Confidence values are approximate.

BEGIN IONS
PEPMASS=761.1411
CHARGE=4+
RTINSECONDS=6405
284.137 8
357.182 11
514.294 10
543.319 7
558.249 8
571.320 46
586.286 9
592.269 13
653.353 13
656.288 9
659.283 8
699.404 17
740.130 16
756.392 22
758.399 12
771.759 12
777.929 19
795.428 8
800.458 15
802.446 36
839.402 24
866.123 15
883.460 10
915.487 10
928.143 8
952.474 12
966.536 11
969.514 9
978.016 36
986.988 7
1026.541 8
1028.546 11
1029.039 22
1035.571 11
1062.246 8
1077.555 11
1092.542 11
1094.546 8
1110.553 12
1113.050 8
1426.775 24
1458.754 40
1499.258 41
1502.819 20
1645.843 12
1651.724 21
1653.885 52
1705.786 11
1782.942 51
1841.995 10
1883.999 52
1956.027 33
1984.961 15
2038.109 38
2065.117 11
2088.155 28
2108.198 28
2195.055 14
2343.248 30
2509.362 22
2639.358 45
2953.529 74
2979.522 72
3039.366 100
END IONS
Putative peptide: not identified
Precursor neutral mass: 3040.535 Da

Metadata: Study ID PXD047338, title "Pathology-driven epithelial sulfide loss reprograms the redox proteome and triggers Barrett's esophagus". Organism(s): Homo sapiens. Sample details: material: esophageal biopsy. Proteins were digested with trypsin. Mass spectrometer: timsTOF Pro 2.